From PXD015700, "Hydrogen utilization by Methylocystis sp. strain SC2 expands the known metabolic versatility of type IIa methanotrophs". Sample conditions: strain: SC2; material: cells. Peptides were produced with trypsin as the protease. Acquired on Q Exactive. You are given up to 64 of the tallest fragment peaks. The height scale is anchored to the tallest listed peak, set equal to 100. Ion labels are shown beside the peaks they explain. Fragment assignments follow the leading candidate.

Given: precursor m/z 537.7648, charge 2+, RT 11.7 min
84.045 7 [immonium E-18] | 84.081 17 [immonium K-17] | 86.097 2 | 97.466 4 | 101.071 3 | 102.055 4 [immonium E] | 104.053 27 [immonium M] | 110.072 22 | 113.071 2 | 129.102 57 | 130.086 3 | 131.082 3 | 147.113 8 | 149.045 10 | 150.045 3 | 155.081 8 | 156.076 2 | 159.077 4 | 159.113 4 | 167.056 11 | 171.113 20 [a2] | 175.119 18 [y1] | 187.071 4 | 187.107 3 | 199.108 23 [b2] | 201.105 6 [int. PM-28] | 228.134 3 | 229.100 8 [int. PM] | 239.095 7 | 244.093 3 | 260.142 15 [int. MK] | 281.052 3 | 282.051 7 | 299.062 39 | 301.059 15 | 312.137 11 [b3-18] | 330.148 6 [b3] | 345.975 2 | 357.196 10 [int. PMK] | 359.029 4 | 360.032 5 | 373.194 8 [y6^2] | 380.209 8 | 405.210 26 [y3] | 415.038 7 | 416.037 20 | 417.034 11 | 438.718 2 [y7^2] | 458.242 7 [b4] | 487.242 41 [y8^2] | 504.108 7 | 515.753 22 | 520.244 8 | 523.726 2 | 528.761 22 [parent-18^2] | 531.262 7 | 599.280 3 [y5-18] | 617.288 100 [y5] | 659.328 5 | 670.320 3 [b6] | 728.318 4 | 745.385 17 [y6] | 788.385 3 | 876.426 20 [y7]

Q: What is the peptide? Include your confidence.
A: TPMKPDTER (99%)